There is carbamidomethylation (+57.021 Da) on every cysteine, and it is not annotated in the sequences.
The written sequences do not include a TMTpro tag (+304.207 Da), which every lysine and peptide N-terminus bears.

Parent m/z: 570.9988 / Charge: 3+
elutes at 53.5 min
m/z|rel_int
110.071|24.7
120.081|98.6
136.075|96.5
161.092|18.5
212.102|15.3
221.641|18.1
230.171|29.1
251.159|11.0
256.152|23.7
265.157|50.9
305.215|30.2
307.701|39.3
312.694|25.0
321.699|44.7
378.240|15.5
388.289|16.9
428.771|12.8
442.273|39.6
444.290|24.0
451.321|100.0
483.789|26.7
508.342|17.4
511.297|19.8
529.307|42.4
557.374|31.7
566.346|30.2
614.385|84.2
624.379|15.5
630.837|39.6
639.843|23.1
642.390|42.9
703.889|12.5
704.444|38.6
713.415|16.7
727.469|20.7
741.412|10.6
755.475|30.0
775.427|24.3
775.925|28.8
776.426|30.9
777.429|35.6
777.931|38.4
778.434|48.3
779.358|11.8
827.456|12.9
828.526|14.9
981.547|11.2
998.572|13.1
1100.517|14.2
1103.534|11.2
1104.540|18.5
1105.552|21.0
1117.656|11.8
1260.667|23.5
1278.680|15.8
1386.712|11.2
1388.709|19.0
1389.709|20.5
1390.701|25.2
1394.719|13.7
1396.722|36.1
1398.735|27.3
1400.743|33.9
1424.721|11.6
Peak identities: 451.32 y1 +K, 566.35 y2 +D, 713.42 y3 +F, 827.46 y4 +N, 998.57 b5, 1260.67 b7 +FD, 630.84 b7++, 557.37 b2-NH3, 704.44 b3-NH3, 981.55 b5-NH3, 120.08 imm. F, 136.08 imm. Y, 305.22 intact tag
Leading candidate: RLFYNFDK, secure
Modified residues: only the fixed ones
Monoisotopic mass: 1709.9750 Da
Backbone bonds with an ion: 4 of 7
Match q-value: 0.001

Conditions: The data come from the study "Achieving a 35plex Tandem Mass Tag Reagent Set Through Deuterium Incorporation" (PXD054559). The sample material stems from Homo sapiens. The sample: material: cells. Enzyme: trypsin. Peptides were fragmented with HCD.